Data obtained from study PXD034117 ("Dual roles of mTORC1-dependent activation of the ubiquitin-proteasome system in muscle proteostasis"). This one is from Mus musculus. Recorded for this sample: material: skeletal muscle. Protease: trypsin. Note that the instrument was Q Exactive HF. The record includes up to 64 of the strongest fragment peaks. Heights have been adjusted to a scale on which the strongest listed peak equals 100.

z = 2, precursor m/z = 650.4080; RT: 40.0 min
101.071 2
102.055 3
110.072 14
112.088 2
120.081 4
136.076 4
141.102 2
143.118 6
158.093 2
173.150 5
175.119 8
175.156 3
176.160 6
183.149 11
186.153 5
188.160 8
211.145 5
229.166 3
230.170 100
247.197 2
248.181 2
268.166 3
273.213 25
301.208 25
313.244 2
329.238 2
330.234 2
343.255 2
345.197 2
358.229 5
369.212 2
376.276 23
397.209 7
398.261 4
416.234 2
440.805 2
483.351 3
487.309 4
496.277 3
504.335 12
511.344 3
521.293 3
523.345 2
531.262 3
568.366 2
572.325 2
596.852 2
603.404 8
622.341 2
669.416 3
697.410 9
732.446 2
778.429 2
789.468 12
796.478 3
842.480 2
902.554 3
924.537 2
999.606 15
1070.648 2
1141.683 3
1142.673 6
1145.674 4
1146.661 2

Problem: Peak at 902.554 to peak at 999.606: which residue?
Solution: The gap amounts to 97.052; the matching residue is proline (P) at residue mass 97.053.

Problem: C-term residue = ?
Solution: K (lysine).

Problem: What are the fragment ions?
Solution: 376.276 y1 +K[+229.1629], 504.335 y2 +Q, 603.404 y3 +V, 732.446 y4 +E, 789.468 y5 +G, 902.554 y6 +I, 999.606 y7 +P, 301.208 b1 +[+229.1629]-A, 398.261 b2 +P, 511.344 b3 +I, 568.366 b4 +G, 697.410 b5 +E, 796.478 b6 +V, 924.537 b7 +Q, 487.309 y2-NH3, 273.213 a1, 483.351 a3, 669.416 a5, 268.166 PIG internal, 397.209 PIGE internal, 496.277 PIGEV internal, 101.071 imm Q, 102.055 imm E, 230.170 cleaved tag

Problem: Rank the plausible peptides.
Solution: {"[+229.1629]-APIGEVQK[+229.1629]": "99%"}

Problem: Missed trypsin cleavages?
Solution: None were missed.

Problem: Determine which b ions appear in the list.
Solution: b1, b2, b3, b4, b5, b6 and b7.

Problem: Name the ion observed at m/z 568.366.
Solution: The annotation at m/z 568.366 is b4, which stands for the first 4 residues (APIG), charge 1+.